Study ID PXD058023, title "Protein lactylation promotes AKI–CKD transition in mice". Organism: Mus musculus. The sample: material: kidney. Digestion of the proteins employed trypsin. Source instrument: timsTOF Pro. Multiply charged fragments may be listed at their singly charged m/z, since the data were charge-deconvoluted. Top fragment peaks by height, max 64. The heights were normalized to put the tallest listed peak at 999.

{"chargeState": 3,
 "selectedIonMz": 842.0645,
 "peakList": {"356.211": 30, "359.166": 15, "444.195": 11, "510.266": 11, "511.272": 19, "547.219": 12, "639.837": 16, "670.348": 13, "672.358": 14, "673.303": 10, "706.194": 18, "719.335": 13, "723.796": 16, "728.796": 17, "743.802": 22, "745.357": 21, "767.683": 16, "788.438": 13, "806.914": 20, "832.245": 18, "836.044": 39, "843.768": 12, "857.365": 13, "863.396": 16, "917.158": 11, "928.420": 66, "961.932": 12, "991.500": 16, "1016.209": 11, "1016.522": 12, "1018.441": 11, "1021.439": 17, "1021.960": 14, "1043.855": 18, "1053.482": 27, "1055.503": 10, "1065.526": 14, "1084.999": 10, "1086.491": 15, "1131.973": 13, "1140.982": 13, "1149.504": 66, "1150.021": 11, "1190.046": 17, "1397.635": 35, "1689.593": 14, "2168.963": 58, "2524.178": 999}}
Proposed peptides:
- LLEQWEK[+86.0368]DDDIEEGDLPEHK, 0.35
- none of these, 0.65
Observed mass: 2523.172 Da
Ion assignments: 510.266 = y4 | 670.348 = b5 | 863.396 = y14(2+) | 1053.482 = y9 | 1140.982 = y18-NH3(2+) | 1149.504 = y18(2+) | 2168.963 = y17 | 2524.178 = prec